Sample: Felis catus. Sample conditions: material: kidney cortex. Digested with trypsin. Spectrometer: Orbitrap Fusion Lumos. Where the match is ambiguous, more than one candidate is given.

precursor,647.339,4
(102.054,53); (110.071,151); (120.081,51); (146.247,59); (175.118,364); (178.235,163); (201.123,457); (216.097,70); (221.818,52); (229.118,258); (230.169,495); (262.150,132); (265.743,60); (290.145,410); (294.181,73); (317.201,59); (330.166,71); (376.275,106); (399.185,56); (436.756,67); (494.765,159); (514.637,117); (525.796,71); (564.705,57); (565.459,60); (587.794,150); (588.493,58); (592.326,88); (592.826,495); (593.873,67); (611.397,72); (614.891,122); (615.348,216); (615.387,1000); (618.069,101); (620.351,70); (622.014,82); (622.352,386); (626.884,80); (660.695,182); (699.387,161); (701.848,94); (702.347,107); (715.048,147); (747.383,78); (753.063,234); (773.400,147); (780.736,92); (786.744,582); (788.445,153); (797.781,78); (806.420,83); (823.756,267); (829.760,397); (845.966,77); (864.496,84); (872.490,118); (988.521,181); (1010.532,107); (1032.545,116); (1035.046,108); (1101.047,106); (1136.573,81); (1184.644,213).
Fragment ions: y1 175.12, y2 290.15, y6 988.52, y6²⁺ 494.77, y8 1184.64, y8²⁺ 592.83, y9³⁺ 514.64, y10²⁺ 864.50, y11³⁺ 622.35, y12³⁺ 660.70, y13³⁺ 715.05, y14³⁺ 753.06, y15³⁺ 786.74, y16³⁺ 829.76, b2 229.12, b3 330.17, b9²⁺ 701.85, a2 201.12, TN internal 216.10, PVP internal 294.18, PEK(tmt)D internal 699.39, imm(E) 102.05, imm(H) 110.07, whole tag 230.17, b9²⁺ isotope 702.35
Peptide candidates:
#1 VETNYDHWK(tmt)PVPEK(tmt)DDR [near certain]
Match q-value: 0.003
From protein: N-acylethanolamine-hydrolyzing acid amidase (NAAA, A0ABI7X3X2)
Residues: 297-313
Observed mass: 2585.327 Da
Residues whose order the peaks leave open: P10-V11, P12-D15